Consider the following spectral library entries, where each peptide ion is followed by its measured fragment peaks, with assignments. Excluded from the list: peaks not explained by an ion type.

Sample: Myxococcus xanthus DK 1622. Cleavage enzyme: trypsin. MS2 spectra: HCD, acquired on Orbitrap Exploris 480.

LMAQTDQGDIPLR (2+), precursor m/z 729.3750
301.150 -> I=72 AQT internal
331.143 -> I=79 MAQ internal
385.256 -> I=905 y(3)
444.224 -> I=68 b(4)
498.341 -> I=401 y(4)
545.270 -> I=64 b(5)
562.786 -> I=164 y(10)-H2O^2+
563.280 -> I=62 y(10)-NH3^2+
598.313 -> I=144 y(11)-H2O^2+
598.804 -> I=119 y(11)-NH3^2+
613.357 -> I=76 y(5)
670.390 -> I=374 y(6)
720.369 -> I=126 precursor-H2O^2+
781.412 -> I=81 y(7)-NH3
798.446 -> I=381 y(7)
913.474 -> I=599 y(8)
960.396 -> I=80 b(9)
997.497 -> I=69 y(9)-NH3
1014.521 -> I=999 y(9)
1125.549 -> I=120 y(10)-NH3
1142.578 -> I=298 y(10)
1196.582 -> I=97 y(11)-NH3
1213.621 -> I=747 y(11)
Estimated confidence: secure

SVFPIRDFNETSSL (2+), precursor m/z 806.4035
288.155 -> I=86 y(3)-H2O
306.165 -> I=216 y(3)
334.176 -> I=259 b(3)
407.209 -> I=122 y(4)
639.820 -> I=83 y(11)^2+
713.349 -> I=435 y(12)^2+
797.377 -> I=104 y(7)
962.508 -> I=121 b(8)
1076.545 -> I=275 b(9)
1205.602 -> I=612 b(10)
1278.632 -> I=999 y(11)
1288.629 -> I=84 b(11)-H2O
1306.643 -> I=460 b(11)
1375.668 -> I=80 b(12)-H2O
1376.656 -> I=119 b(12)-NH3
1393.675 -> I=353 b(12)
Estimated confidence: secure

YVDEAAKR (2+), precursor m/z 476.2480
263.141 -> I=101 b(2)
345.182 -> I=66 y(6)^2+
378.165 -> I=70 b(3)
394.719 -> I=107 y(7)^2+
445.288 -> I=103 y(4)
574.333 -> I=171 y(5)
689.357 -> I=999 y(6)
788.423 -> I=205 y(7)
Estimated confidence: probable

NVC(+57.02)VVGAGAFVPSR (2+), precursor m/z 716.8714
260.106 -> I=229 VC(+57.02) internal
342.179 -> I=45 y(3)-NH3
357.124 -> I=30 b(3)-NH3
359.208 -> I=388 y(3)
374.149 -> I=411 b(3)
445.226 -> I=27 a(4)
458.274 -> I=89 y(4)
473.217 -> I=214 b(4)
544.295 -> I=31 a(5)
555.262 -> I=23 b(5)-NH3
572.289 -> I=67 b(5)
605.343 -> I=101 y(5)
629.310 -> I=24 b(6)
676.380 -> I=83 y(6)
683.322 -> I=26 b(7)-NH3
700.347 -> I=47 b(7)
733.400 -> I=365 y(7)
804.437 -> I=192 y(8)
828.408 -> I=25 b(9)
861.458 -> I=999 y(9)
960.527 -> I=825 y(10)
975.482 -> I=46 b(10)
1059.595 -> I=290 y(11)
1219.626 -> I=451 y(12)
Estimated confidence: secure